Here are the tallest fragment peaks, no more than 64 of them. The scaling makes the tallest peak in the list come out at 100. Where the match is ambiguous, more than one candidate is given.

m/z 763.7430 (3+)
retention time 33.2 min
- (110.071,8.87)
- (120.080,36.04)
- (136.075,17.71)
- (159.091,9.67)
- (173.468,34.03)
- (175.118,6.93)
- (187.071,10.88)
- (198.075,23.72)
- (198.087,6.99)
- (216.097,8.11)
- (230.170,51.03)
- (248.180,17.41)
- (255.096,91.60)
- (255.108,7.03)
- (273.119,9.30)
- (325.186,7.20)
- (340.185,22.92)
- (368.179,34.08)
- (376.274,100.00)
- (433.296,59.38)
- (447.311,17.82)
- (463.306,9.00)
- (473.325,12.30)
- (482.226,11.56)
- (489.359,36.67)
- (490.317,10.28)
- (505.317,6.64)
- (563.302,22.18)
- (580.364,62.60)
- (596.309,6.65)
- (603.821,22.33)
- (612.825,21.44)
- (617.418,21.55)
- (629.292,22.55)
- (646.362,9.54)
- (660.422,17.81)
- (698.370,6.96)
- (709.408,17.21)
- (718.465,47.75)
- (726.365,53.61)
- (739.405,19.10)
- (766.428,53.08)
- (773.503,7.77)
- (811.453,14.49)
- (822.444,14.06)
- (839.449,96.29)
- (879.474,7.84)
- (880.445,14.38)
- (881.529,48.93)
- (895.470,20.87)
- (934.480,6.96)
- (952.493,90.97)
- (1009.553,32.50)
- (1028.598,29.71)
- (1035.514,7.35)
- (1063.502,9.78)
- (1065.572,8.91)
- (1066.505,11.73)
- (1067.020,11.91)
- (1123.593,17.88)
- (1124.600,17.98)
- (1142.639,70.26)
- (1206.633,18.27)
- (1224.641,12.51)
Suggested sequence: [+229.1629]-FGEYILGNTIGEGEFGK[+229.1629] [99%]
Modifications: a TMT 6/10/11-plex tag on the N-terminus and a TMT 6/10/11-plex tag on K17
Explained intensity: 52%
Backbone bonds with an ion: 13 of 16
Stretches of unproven order: F1-E3, L6-G7
Peaks accounted for: 120.080 = immonium F; 136.075 = immonium Y; 187.071 = internal GE; 198.087 = internal NT-H2O; 216.097 = internal NT; 230.170 = tag ion; 255.108 = internal GNT-H2O; 273.119 = internal GNT; 376.274 = y1; 433.296 = y2; 563.302 = b3; 580.364 = y3; 698.370 = a4; 709.408 = y4; 726.365 = b4; 766.428 = y5; 811.453 = a5; 839.449 = b5; 895.470 = y6; 934.480 = y7-H2O; 952.493 = y7; 1009.553 = b7; 1065.572 = y8; 1123.593 = b8; 1124.600 = b8 iso1; 1206.633 = b9-H2O; 1224.641 = b9

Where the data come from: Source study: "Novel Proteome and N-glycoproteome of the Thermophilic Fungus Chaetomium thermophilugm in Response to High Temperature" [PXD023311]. The sample analysed here came from Thermochaetoides thermophila. Recorded for this sample: strain: CGMCC 3.17990; material: mycelium; medium: CCM medium; time: 3 days growth; temperature: 30, 50 and 55 °C mixed in one TMT set; fraction: 3. The protein sample was treated with trypsin for digestion. Note that the data were acquired on Q Exactive Plus with HCD fragmentation.